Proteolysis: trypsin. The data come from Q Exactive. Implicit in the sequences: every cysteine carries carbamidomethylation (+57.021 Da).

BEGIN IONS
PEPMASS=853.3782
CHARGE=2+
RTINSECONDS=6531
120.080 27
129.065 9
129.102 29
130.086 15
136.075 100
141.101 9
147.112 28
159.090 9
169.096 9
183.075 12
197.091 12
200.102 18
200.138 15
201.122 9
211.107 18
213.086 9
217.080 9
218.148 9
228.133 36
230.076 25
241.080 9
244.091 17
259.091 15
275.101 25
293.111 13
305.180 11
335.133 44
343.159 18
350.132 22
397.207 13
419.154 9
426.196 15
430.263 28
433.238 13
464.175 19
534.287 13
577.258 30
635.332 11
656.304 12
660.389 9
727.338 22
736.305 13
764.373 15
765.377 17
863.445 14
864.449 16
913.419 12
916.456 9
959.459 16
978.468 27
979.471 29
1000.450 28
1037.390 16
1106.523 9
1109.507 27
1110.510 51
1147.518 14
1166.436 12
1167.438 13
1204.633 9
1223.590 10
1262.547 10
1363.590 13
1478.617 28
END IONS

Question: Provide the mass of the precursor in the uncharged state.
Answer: 1704.742 Da; that is (m/z − 1.00728) times 2.

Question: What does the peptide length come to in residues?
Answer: Number of residues: 14.

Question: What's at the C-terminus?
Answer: K (lysine).

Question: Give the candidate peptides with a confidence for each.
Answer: VQDTDFSWAQMSYK
Confidence in the match: very strong

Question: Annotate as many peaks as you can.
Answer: 120.080 = imm. F | 129.102 = y1-H2O | 130.086 = y1-NH3 | 136.075 = imm. Y | 147.112 = y1 | 159.090 = imm. W | 200.138 = a2 | 211.107 = b2-NH3 | 228.133 = b2 | 343.159 = b3 | 350.132 = internal-DFS | 397.207 = y3 | 426.196 = b4-H2O | 656.304 = y5 | 727.338 = y6 | 913.419 = y7 | 1000.450 = y8 | 1147.518 = y9 | 1262.547 = y10 | 1363.590 = y11 | 1478.617 = y12

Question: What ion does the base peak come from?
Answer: The ion imm. Y accounts for m/z 136.075: the immonium ion of tyrosine.

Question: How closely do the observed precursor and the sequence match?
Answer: m/z calculated: 853.3800. Resulting error: -2.1 ppm.

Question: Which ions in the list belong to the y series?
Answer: y1, y3, y5, y6, y7, y8, y9, y10, y11 and y12.

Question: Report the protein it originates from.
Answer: Fc gamma binding protein (FCGBP, A0A671TVG4), residues 353 to 366.